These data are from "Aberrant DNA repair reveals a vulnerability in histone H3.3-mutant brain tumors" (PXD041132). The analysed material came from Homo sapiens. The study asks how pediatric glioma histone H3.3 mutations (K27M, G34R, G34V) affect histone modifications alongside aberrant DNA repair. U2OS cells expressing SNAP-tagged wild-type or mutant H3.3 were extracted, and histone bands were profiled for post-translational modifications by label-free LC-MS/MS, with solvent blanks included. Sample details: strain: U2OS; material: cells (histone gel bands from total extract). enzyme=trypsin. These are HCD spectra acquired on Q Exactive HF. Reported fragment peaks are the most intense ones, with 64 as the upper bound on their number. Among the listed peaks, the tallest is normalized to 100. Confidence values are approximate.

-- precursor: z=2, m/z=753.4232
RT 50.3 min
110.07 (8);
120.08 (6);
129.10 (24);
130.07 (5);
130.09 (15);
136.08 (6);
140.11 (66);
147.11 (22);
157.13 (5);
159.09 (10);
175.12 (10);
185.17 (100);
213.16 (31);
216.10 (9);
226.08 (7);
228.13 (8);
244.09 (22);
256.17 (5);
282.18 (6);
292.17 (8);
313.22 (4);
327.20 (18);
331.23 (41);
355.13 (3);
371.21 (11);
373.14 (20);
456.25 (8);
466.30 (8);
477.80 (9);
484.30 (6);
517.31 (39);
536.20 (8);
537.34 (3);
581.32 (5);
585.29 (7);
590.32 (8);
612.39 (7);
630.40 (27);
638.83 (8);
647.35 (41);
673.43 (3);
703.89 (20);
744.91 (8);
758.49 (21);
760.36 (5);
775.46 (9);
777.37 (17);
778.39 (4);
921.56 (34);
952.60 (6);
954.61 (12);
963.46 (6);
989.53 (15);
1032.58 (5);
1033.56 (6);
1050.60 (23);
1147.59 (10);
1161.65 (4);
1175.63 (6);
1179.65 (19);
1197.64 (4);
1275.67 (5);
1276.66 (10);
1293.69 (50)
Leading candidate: VINEEYKIWK(+56.03)K (90%)
Formula: C72H112N16O19
Precursor mass error: +1.9 ppm
Share of listed intensity explained: 77%
What each peak is: y1-18 129.10, y1-17 130.09, imm Y 136.08, y1 147.11, imm W 159.09, a2 185.17, b2 213.16, int(NE-28) 216.10, int(NE-18) 226.08, int(IN) 228.13, int(NE) 244.09, int(YK) 292.17, y2-18 313.22, b3 327.20, y2 331.23, int(NEE-18) 355.13, int(WK(+56.03)) 371.21, int(NEE) 373.14, b4 456.25, int(IWK(+56.03)) 484.30, y3 517.31, int(NEEY) 536.20, y8-18^2 581.32, b5 585.29, y8^2 590.32, y4-18 612.39, y4 630.40, y9-17^2 638.83, y9^2 647.35, y10^2 703.89, parent-17^2 744.91, y5 758.49, y6 921.56, b8 989.53, y7-18 1032.58, y7 1050.60, y8 1179.65, y9-18 1275.67, y9-17 1276.66, y9 1293.69